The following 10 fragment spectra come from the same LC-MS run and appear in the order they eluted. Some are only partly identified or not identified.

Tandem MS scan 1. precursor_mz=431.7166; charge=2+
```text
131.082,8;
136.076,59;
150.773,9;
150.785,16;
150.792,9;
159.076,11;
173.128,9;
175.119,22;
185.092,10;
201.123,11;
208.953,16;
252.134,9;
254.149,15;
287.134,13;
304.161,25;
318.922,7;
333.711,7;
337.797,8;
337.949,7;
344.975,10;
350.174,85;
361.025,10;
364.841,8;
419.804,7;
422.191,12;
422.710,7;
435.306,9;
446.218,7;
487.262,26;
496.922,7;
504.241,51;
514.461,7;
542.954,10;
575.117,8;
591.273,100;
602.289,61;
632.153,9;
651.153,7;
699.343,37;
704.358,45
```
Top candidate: LSASEAER
Confidence in the match: fairly confident, 85%
Identified fragments:
173.128  a2
175.119  y1
201.123  b2
254.149  b3-H2O
287.134  y2-NH3
304.161  y2
422.710  prec-H2O(2+)
504.241  y4
591.273  y5

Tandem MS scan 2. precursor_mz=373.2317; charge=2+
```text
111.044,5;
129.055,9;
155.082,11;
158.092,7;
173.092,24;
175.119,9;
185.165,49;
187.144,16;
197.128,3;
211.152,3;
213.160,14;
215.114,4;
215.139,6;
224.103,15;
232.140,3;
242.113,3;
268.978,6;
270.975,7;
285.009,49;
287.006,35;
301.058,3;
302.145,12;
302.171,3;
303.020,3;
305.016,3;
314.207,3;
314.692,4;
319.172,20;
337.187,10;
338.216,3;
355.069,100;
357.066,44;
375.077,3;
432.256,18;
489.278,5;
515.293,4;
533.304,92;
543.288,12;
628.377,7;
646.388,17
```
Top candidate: VLTISGR
Confidence in the match: fairly confident, 95%
Identified fragments:
158.092  y1-NH3
175.119  y1
185.165  a2
187.144  internal-LT-CO
197.128  internal-LT-H2O
213.160  b2
215.114  y2-NH3
215.139  internal-LT
232.140  y2
302.145  y3-NH3
302.171  internal-TIS
314.207  b3
314.692  y6-H2O(2+)
319.172  y3
432.256  y4
515.293  y5-H2O
533.304  y5
628.377  y6-H2O
646.388  y6

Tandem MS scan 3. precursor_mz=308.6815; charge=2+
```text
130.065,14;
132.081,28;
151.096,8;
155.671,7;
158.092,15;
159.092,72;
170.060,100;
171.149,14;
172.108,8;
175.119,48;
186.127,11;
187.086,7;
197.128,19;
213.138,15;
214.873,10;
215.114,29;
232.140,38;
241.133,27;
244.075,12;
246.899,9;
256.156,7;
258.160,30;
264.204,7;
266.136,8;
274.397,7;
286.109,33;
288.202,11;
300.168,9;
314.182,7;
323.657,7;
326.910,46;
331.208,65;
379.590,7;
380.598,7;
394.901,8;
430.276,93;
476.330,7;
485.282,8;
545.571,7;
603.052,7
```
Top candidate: unknown

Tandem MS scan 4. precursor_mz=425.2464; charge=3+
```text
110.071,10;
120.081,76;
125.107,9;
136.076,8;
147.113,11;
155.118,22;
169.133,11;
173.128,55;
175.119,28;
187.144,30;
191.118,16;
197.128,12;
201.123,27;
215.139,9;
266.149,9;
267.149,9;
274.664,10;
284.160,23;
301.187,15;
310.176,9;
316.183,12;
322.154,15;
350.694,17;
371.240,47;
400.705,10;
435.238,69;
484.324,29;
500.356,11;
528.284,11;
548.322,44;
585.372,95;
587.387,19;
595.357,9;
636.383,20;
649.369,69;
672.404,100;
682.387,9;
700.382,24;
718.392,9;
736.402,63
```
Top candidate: none found

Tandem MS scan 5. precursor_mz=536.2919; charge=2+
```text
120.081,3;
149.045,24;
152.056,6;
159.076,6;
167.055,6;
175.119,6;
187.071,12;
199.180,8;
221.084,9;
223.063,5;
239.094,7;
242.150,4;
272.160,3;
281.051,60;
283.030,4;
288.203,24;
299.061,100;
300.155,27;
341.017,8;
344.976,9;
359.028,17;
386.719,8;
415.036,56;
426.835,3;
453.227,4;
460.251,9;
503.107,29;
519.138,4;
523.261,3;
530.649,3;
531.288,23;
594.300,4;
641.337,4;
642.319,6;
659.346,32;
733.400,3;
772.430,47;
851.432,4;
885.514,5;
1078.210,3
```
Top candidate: DAIIQAGDLR
Confidence in the match: confident, 98%
Identified fragments:
159.076  a2
175.119  y1
187.071  b2
272.160  a3
288.203  y2
300.155  b3
386.719  y7(2+)
460.251  y4
531.288  y5
641.337  y6-H2O
642.319  y6-NH3
659.346  y6
772.430  y7
885.514  y8

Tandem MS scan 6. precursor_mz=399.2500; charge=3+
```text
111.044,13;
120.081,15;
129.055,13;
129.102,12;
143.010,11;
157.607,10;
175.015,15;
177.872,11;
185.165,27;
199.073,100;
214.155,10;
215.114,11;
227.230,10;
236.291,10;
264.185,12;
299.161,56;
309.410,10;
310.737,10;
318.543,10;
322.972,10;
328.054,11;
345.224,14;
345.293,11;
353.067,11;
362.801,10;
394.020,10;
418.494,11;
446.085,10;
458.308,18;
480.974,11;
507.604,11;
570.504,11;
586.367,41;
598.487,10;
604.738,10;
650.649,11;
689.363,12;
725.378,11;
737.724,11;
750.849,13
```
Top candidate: not identified

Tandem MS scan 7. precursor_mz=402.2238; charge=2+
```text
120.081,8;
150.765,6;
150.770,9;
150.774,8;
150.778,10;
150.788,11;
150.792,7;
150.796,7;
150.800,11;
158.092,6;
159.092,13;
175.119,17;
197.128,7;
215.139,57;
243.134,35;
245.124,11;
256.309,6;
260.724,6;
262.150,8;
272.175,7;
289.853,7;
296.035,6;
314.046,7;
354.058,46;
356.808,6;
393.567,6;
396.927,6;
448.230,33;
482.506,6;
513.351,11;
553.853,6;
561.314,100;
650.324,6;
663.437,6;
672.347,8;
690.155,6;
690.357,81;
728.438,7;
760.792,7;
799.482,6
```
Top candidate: no confident match

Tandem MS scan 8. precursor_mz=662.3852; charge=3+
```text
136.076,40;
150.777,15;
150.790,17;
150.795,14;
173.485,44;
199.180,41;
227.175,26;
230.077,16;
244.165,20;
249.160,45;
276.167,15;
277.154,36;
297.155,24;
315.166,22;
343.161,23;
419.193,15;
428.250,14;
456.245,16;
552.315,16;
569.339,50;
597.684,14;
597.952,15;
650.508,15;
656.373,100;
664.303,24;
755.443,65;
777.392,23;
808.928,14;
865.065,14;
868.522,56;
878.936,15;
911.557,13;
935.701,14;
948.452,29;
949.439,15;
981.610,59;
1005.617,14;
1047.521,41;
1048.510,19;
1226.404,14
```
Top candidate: no confident match
Some peaks fit a peptide that may have been co-isolated: GDGIILVSPPLRS (2+), giving b3 230.077, b4 343.161, b5 456.245, y5 569.339, y6 656.373, y7 755.443, y8 868.522, y9 981.610

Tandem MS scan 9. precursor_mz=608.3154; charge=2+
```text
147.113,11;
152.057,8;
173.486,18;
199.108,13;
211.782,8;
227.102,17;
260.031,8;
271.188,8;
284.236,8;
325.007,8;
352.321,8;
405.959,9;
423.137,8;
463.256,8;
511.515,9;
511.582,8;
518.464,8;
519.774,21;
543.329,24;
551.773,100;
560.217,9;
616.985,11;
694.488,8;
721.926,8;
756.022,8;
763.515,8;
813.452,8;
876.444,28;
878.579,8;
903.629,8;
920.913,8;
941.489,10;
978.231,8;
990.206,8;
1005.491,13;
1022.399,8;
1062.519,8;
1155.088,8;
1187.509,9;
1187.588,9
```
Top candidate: IPEWM[Oxidation]PWIK
Confidence in the match: fairly confident, 90%
Identified fragments:
147.113  y1
519.774  y8-CH4SO(2+)
543.329  y4
551.773  y8(2+)
560.217  internal-PEWM[Oxidation]
876.444  y6
941.489  y7-CH4SO
1005.491  y7

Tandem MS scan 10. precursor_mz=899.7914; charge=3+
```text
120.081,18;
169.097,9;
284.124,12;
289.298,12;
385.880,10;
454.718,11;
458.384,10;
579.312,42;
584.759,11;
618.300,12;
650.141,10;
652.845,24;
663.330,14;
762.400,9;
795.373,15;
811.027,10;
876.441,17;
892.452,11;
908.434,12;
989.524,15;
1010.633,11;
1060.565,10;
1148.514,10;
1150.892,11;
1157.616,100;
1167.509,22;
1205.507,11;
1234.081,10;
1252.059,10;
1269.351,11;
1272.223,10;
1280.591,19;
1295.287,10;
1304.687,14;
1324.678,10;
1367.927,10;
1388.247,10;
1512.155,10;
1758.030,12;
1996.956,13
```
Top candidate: unassigned

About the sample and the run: Material from Chlamydomonas reinhardtii was analysed. Experimental condition: material: soluble secretome of mating gametes; extract: SDS-PAGE gel slice, tryptic digest. The proteins had been digested by trypsin. Note that the instrument was Orbitrap Fusion.